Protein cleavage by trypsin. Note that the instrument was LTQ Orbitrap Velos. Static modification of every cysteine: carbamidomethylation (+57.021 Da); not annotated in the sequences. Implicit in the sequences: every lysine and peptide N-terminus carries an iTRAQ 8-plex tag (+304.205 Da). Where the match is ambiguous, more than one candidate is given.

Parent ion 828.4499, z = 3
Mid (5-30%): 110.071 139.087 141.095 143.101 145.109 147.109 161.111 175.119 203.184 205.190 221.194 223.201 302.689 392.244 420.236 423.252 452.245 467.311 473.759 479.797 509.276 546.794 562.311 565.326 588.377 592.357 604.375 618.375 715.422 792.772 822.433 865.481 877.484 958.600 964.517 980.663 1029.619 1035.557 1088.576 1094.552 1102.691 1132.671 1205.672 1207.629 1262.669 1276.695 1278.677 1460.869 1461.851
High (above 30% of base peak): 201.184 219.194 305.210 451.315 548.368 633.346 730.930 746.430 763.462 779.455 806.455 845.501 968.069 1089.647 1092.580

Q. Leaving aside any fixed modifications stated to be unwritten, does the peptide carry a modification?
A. Yes. The peptide carries the following: oxidation on H17.

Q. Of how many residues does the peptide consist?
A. 18 residues.

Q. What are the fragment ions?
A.
  451.32 y1 +K
  604.38 y2 +H[Oxidation]
  302.69 y2++
  865.48 y4 +NF
  1094.55 y6 +ND
  1207.63 y7 +L
  1278.68 y8 +A
  392.24 b1 +S
  592.36 b3 +SI
  806.46 b5 +VD
  877.48 b6 +A
  964.52 b7 +S
  1035.56 b8 +A
  1092.58 b9 +G
  1205.67 b10 +I
  1276.70 b11 +A
  822.43 precursor-H2O+++
  110.07 Imm-H
  305.21 whole tag

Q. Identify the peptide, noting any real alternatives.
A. SSIVDASAGIALNDNFH[Oxidation]K
Probability correct: 90%

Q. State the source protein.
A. Glyceraldehyde-3-phosphate dehydrogenase (GapC2, Q9M7R3), residues 292 to 309.

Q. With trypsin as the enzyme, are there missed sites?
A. It has none.

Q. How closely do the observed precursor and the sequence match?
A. We calculate m/z 828.4499, so the error is +0.1 ppm.

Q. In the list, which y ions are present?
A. y1, y2, y4, y6, y7 and y8.